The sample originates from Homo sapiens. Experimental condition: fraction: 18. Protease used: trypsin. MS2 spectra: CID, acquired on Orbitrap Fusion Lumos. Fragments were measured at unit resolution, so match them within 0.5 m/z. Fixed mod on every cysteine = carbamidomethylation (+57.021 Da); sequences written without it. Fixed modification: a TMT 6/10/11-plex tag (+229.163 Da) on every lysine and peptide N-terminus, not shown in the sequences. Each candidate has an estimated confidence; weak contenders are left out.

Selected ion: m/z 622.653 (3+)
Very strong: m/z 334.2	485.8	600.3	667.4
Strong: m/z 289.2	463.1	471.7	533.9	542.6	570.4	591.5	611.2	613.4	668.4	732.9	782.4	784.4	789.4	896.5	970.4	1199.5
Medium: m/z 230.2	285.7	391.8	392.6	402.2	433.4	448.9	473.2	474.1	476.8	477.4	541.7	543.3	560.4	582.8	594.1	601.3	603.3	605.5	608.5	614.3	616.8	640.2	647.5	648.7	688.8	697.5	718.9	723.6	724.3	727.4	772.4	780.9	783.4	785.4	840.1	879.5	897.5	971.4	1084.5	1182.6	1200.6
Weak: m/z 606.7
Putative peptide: TGPQNGWNDPPALNR
Probability correct: 99%
PTMs: only the fixed ones | Formula: C78[13C]4H125N24[15N]O25 | Calculated mass: 1864.9383 Da | Bond coverage: 10 of 14 | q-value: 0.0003 | Organism: Homo sapiens | Neutral mass: 1864.937 Da
Peaks accounted for: 285.7 y5++ | 289.2 y2 | 334.2 y6++ | 391.8 y7++ | 402.2 y3 | 448.9 y8++ | 473.2 y4 | 476.8 b7-H2O++ | 485.8 b7++ | 533.9 b8-H2O++ | 541.7 y9++ | 542.6 b8++ | 570.4 y5 | 591.5 b9-H2O++ | 600.3 b9++ | 613.4 b4 | 614.3 b4 M+1 | 616.8 precursor-H2O+++ | 667.4 y6 | 668.4 y6 M+1 | 697.5 b11++ | 724.3 b12-H2O++ or b12-NH3++ | 727.4 b5 | 732.9 b12++ | 782.4 y7 | 783.4 y7 M+1 | 784.4 b6 | 785.4 b6 M+1 | 789.4 b13++ | 896.5 y8 | 897.5 y8 M+1 | 970.4 b7 | 971.4 b7 M+1 | 1084.5 b8 | 1182.6 b9-NH3 | 1199.5 b9 | 1200.6 b9 M+1